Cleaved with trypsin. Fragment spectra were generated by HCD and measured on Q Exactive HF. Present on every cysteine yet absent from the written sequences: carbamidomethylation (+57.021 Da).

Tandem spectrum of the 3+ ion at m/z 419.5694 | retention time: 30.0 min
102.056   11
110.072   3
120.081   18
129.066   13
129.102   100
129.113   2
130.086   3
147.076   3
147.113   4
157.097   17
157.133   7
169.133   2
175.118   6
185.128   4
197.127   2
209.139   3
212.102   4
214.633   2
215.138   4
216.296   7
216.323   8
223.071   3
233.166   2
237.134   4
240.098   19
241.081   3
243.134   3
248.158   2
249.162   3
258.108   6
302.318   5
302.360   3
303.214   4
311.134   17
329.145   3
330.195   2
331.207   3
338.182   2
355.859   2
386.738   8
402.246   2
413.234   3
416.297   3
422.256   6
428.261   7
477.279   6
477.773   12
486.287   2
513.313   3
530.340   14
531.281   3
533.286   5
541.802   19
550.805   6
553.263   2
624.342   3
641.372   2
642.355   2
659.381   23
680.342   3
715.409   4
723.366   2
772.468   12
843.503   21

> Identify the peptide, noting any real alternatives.
1. GVEQALENIRK (confidence 99%)

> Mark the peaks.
{"E immonium": 102.056, "a2": 129.102, "R immonium": 129.113, "y1-NH3": 130.086, "y1": 147.113, "b2": 157.097, "int(AL-CO)": 157.133, "int(AL)": 185.128, "int(LE-CO)": 215.138, "int(EQ-H2O)": 240.098, "int(LE)": 243.134, "int(EQ)": 258.108, "y2": 303.214, "int(EQA-H2O)": 311.134, "int(EQA)": 329.145, "y5^2": 330.195, "y6^2": 386.738, "y3": 416.297, "y7^2": 422.256, "y8-H2O^2": 477.279, "y8-NH3^2": 477.773, "y8^2": 486.287, "y4-NH3": 513.313, "y4": 530.340, "y9-H2O^2": 541.802, "y9^2": 550.805, "y5-H2O": 641.372, "y5-NH3": 642.355, "y5": 659.381, "y6": 772.468, "y7": 843.503}

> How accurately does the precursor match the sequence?
Using the theoretical m/z of 419.5701, one obtains an error of -1.7 ppm.

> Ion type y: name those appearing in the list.
y1, y2, y3, y4, y5, y6, y7, y8 and y9.

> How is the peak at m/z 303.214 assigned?
Assignment for m/z 303.214: y2, i.e. the last 2 residues (RK), charge 1+.

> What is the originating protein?
phosphopyruvate hydratase (QR46_0277, A0A132P053), residues 65 to 75.